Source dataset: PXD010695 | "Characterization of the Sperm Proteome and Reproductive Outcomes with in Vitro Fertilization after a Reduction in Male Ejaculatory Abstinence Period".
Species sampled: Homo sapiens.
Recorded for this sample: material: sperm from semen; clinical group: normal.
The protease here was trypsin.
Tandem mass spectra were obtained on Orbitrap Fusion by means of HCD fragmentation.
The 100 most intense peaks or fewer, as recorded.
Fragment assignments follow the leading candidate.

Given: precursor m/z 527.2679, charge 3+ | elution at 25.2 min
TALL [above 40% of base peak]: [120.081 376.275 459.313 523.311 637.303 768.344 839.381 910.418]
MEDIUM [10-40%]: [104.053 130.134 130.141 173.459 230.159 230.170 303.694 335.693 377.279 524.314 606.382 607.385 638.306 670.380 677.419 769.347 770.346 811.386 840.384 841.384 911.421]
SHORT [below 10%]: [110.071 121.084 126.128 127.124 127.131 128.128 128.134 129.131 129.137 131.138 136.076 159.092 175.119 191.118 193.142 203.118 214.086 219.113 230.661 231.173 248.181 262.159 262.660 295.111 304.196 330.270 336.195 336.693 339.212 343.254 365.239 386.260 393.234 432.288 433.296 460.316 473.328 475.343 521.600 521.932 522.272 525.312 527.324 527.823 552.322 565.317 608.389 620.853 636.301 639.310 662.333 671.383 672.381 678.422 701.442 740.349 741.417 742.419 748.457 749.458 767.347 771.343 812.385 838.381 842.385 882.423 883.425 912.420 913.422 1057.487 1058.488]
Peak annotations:
imm. M 104.05
imm. F 120.08
imm. F iso1 121.08
tag reporter 126.13
tag reporter 127.12
tag reporter 127.13
tag reporter 128.13
tag reporter 128.13
tag reporter 129.13
tag reporter 129.14
tag reporter 130.13
tag reporter 130.14
tag reporter 131.14
imm. Y 136.08
int(AF-CO) 191.12
int(AF) 219.11
y2-CH4SO²⁺ 230.16
whole tag 230.17
y2-CH4SO²⁺ iso1 230.66
whole tag iso1 231.17
y2²⁺ 262.16
y2²⁺ iso1 262.66
int(FM[+15.9949]) 295.11
y3-CH4SO²⁺ 303.69
y3-CH4SO²⁺ iso1 304.20
y3²⁺ 335.69
y3²⁺ iso1 336.20
a1 365.24
y1 376.28
y1 iso1 377.28
b1 393.23
y2-CH4SO 459.31
y2-CH4SO iso1 460.32
b2 522.27
y2 523.31
y2 iso1 524.31
y3-CH4SO 606.38
y3-CH4SO iso1 607.39
y3-CH4SO iso2 608.39
b3 637.30
b3 iso1 638.31
b3 iso2 639.31
y3 670.38
y3 iso1 671.38
y3 iso2 672.38
y4-CH4SO 677.42
y4-CH4SO iso1 678.42
a4 740.35
y4 741.42
y4 iso1 742.42
y5-CH4SO 748.46
y5-CH4SO iso1 749.46
b4 768.34
b4 iso1 769.35
b4 iso2 770.35
b4 iso3 771.34
a5 811.39
a5 iso1 812.39
b5 839.38
b5 iso1 840.38
b5 iso2 841.38
b5 iso3 842.39
a6 882.42
a6 iso1 883.43
b6 910.42
b6 iso1 911.42
b6 iso2 912.42
b6 iso3 913.42
b7 1057.49
b7 iso1 1058.49
Suggested sequence: [+229.1629]-YEDMAAFM[+15.9949]K[+229.1629]
Probability correct: 0.99
PTMs: a TMT 6/10/11-plex tag on the N-terminus, oxidation on M8 and a TMT 6/10/11-plex tag on K9
Elemental formula: C65[13C]8H112N12[15N]2O20S2
Precursor mass error: -0.6 ppm
Share of listed intensity explained: 92%
Bond coverage: 8 of 8
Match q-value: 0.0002
Protein: 14-3-3 protein sigma (SFN, P31947)
Species: Homo sapiens
Neutral mass: 1578.782 Da